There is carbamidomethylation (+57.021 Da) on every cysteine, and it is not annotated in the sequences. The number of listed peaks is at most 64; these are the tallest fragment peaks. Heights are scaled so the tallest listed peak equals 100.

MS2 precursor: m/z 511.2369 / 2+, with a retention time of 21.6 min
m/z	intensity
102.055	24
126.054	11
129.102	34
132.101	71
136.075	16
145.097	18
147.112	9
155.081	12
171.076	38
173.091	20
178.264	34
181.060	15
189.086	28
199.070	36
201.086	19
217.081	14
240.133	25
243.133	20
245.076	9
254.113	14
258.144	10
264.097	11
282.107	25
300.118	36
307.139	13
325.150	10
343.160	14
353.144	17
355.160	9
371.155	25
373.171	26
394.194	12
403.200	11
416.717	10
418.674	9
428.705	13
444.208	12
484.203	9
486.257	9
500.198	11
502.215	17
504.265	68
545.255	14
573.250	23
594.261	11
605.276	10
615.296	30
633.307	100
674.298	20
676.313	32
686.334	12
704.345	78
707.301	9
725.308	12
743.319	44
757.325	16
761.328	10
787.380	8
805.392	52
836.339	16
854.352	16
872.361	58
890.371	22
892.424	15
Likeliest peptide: ESTAEKDEL (firm, 99%)
Formula: C41H68N10O20
Mass error: -1.8 ppm
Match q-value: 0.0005
Protein match: Endoplasmin (HSP90B1, A0A096MX62)
Location: 796-804
Neutral mass: 1020.459 Da
Order not fixed by the main ion series: K6-D7
Peak identities:
102.055	24	a1
126.054	11	unassigned
129.102	34	unassigned
132.101	71	y1
136.075	16	unassigned
145.097	18	int(TA-CO)
147.112	9	unassigned
155.081	12	int(TA-H2O)
171.076	38	unassigned
173.091	20	int(TA)
178.264	34	unassigned
181.060	15	unassigned
189.086	28	a2
199.070	36	b2-H2O
201.086	19	int(AE)
217.081	14	b2
240.133	25	int(EK-H2O)
243.133	20	y2-H2O
245.076	9	int(DE)
254.113	14	unassigned
258.144	10	int(EK)
264.097	11	unassigned
282.107	25	unassigned
300.118	36	b3-H2O
307.139	13	unassigned
325.150	10	unassigned
343.160	14	unassigned
353.144	17	unassigned
355.160	9	int(EKD-H2O)
371.155	25	b4-H2O
373.171	26	int(EKD)
394.194	12	y7-H2O++
403.200	11	y7++
416.717	10	unassigned
418.674	9	unassigned
428.705	13	unassigned
444.208	12	int(AEKD)
484.203	9	unassigned
486.257	9	y4-H2O
500.198	11	b5-H2O
502.215	17	int(EKDE)
504.265	68	y4
545.255	14	unassigned
573.250	23	unassigned
594.261	11	unassigned
605.276	10	unassigned
615.296	30	y5-H2O
633.307	100	y5
674.298	20	unassigned
676.313	32	unassigned
686.334	12	y6-H2O
704.345	78	y6
707.301	9	unassigned
725.308	12	unassigned
743.319	44	b7-H2O
757.325	16	unassigned
761.328	10	b7
787.380	8	y7-H2O
805.392	52	y7
836.339	16	unassigned
854.352	16	unassigned
872.361	58	b8-H2O
890.371	22	b8
892.424	15	y8

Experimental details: Proteins were digested with trypsin. The peptide ions were fragmented by HCD; the mass spectrometer was Orbitrap Fusion Lumos.